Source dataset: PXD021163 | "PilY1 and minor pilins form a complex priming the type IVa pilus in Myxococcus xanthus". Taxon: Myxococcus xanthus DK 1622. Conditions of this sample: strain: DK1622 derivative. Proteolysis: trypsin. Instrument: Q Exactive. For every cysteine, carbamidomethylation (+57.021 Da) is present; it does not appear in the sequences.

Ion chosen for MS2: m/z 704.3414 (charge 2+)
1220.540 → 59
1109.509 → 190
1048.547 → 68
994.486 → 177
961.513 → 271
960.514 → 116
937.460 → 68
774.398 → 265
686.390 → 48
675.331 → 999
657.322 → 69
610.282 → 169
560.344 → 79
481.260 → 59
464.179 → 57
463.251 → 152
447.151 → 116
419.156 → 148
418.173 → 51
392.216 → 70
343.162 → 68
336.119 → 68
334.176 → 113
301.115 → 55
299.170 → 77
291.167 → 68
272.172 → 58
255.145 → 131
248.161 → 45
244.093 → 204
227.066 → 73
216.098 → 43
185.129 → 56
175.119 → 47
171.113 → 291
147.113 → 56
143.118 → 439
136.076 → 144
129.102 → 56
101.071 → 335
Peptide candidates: {"AVQDGYVPDATGSK": 0.99}
Modified residues: none; Formula: C60H94N16O23; Calculated mass: 1406.6678 Da; Bonds covered: 10 of 13; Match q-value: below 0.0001; From protein: Pesticin C-terminal domain-containing protein (MXAN_5156, Q1D214); Order not fixed by the main ion series: A1-V2, P8-D9, G12-S13
Fragment assignments:
1220.540 → 59 [y12-NH3+]
1109.509 → 190 [y11+]
1048.547 → 68 [unknown]
994.486 → 177 [y10+]
961.513 → 271 [unknown]
960.514 → 116 [unknown]
937.460 → 68 [y9+]
774.398 → 265 [y8+]
686.390 → 48 [unknown]
675.331 → 999 [y7+]
657.322 → 69 [y7-H2O+]
610.282 → 169 [y12-H2O++]
560.344 → 79 [unknown]
481.260 → 59 [unknown]
464.179 → 57 [QDGY internal]
463.251 → 152 [y5+]
447.151 → 116 [unknown]
419.156 → 148 [unknown]
418.173 → 51 [unknown]
392.216 → 70 [y4+]
343.162 → 68 [VQD internal]
336.119 → 68 [DGY internal]
334.176 → 113 [unknown]
301.115 → 55 [QDG internal]
299.170 → 77 [b3+]
291.167 → 68 [y3+]
272.172 → 58 [unknown]
255.145 → 131 [unknown]
248.161 → 45 [unknown]
244.093 → 204 [QD internal]
227.066 → 73 [unknown]
216.098 → 43 [QD-CO internal]
185.129 → 56 [unknown]
175.119 → 47 [unknown]
171.113 → 291 [b2+]
147.113 → 56 [y1+]
143.118 → 439 [a2+]
136.076 → 144 [imm Y]
129.102 → 56 [y1-H2O+]
101.071 → 335 [imm Q]